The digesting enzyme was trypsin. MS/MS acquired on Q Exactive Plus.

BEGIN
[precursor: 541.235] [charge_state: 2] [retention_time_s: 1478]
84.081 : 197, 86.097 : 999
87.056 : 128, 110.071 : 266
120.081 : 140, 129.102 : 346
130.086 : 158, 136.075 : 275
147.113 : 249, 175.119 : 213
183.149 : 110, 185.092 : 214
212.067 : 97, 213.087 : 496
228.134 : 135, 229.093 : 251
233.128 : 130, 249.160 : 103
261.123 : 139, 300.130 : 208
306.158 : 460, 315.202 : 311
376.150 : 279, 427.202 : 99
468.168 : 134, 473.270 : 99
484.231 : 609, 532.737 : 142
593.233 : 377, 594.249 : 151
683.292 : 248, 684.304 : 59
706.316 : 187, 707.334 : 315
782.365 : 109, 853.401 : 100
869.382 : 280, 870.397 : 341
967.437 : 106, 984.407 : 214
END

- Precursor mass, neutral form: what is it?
  Neutral mass = 2 × (m/z − 1.00728) = 1080.455 Da.

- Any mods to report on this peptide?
  Negative.

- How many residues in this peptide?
  Number of residues: 9.

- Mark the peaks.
  86.097: immonium L/I
136.075: immonium Y
175.119: y_1
185.092: a_2
213.087: b_2
306.158: y_2
376.150: b_3
593.233: y_5
706.316: y_6
869.382: y_7
984.407: y_8

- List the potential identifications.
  {"PDYLGDDMR": "high, 99%"}

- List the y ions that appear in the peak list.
  y1, y2, y5, y6, y7 and y8.

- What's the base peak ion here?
  m/z 86.097 is assigned as immonium L/I, that is, the immonium ion of leucine or isoleucine.